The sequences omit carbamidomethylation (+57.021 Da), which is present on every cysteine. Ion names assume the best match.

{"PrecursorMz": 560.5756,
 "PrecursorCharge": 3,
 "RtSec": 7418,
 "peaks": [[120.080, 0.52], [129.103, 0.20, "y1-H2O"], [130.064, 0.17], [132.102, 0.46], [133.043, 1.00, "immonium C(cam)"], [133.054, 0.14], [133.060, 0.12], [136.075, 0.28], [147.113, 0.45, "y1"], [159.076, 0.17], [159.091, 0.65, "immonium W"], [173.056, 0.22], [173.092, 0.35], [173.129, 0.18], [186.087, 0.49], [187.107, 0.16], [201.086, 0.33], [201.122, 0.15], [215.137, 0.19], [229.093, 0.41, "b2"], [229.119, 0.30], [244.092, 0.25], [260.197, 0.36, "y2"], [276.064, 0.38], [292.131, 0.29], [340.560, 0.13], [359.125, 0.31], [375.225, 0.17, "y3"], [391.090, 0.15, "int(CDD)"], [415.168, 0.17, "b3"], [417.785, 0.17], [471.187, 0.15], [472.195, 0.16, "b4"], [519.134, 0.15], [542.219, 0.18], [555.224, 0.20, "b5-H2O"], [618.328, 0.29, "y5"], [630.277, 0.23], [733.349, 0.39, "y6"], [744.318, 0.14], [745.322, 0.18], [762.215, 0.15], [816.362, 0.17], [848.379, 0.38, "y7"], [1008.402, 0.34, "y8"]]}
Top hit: (+43.01)-GQWGTVCDDGWDIK (prob. 85%)
Chemical formula: C72H102N20O25S
Error: +0.2 ppm
Share of listed intensity explained: 43%
Source protein: CD5 antigen-like (CD5L, O43866)
Protein positions: 43-56
Order not fixed by the main ion series: G1-Q2, T5-V6, G10-W11

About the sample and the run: Source organism: Homo sapiens. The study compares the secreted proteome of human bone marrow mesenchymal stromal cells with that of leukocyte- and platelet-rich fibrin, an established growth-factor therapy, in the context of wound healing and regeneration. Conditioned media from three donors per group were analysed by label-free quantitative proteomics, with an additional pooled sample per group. Proteins were digested with trypsin. For these measurements the instrument was LTQ Orbitrap Elite and fragmentation was done by HCD.